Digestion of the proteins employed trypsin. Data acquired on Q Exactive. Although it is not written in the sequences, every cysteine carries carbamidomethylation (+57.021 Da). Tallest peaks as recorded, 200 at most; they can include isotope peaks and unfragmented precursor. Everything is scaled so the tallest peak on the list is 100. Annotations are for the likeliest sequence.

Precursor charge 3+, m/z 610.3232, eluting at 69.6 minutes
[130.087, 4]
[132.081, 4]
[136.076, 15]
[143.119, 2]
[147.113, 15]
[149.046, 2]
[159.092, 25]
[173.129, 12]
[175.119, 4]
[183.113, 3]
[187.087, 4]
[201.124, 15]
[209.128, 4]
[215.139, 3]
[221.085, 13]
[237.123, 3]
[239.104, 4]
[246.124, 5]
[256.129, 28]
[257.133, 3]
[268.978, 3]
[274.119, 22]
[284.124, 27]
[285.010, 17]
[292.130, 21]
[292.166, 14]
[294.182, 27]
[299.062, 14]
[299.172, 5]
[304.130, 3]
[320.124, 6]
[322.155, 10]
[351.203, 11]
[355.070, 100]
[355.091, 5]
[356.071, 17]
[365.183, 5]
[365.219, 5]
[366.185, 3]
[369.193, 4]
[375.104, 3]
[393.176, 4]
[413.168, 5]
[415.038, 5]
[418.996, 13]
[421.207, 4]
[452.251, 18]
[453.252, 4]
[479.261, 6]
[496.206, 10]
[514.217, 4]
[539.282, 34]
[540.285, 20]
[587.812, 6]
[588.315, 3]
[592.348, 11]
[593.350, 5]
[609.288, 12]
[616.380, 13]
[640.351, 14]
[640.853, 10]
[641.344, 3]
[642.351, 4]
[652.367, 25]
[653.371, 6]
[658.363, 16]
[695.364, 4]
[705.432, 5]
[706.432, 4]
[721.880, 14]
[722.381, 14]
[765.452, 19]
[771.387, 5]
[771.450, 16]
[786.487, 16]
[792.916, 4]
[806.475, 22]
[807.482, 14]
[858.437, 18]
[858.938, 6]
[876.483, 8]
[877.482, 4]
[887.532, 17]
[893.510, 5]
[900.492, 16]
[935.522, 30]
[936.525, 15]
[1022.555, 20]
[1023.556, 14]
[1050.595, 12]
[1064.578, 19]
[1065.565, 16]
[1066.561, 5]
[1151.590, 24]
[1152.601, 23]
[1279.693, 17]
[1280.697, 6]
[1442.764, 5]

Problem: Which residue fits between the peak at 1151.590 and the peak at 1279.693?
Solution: A residue mass of 128.095, that of lysine (K), matches the observed gap of 128.103.

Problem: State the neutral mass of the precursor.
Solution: 1827.948 Da, calculated as (m/z − 1.00728) × 3.

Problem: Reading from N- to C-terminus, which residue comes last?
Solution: That is lysine (K).

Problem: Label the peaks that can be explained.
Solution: y5 = 539.282; y2 = 294.182; immonium W = 159.092; y6 = 652.367; y10 = 1151.590; y10 iso1 = 1152.601; y5 iso1 = 540.285; y9 = 1022.555; y7 = 765.452; y4 = 452.251; y14++ = 858.437; y11 = 1279.693; immonium Y = 136.076; b2 = 201.124; y1 = 147.113; y9 iso1 = 1023.556; y11++ = 640.351; y12++ iso1 = 722.381; y12++ = 721.880; a2 = 173.129; y3 = 351.203; y11++ iso1 = 640.853; y8-NH3 = 876.483; y6 iso1 = 653.371; y14++ iso1 = 858.938; y11 iso1 = 1280.697; y12 = 1442.764; y8 = 893.510; b3-H2O = 369.193; y1-NH3 = 130.087; y8-NH3 iso1 = 877.482; STGF internal = 393.176; YKE internal = 421.207; y4 iso1 = 453.252; b2-H2O = 183.113

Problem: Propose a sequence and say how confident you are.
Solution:
1) ISWYKEEQLLSTGFK 0.99
Apparently also in the isolation window: GIYTGLSAGLLR [z=2] - y1 = 175.119; y6 = 616.380; y8 = 786.487; y9 = 887.532; y10 = 1050.595